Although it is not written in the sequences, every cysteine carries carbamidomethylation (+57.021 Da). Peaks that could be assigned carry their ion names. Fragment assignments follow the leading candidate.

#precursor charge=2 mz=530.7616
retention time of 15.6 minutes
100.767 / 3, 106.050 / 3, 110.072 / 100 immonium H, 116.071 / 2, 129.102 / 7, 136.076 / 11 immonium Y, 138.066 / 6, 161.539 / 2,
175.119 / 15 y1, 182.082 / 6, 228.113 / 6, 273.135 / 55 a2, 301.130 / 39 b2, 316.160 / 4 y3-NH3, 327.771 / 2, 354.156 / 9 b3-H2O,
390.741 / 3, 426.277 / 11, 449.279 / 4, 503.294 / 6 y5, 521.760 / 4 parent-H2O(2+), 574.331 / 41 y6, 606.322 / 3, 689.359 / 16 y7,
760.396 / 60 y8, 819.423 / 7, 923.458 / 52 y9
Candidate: HYADAGISAR (high)
PTMs: none
Bond coverage: 6 of 9
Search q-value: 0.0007
Protein match: Glucose-6-phosphate isomerase (pgi, P9WN69)
Protein positions: 173-182
Observed mass: 1059.509 Da

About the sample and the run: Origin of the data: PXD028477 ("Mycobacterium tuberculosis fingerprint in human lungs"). The study's record names Homo sapiens and Mycobacterium tuberculosis H37Rv. Sample details: material: exhaled breath condensate; extract: total protein, trypsin digest. Digestion enzyme: trypsin. MS/MS acquired on Q Exactive HF-X.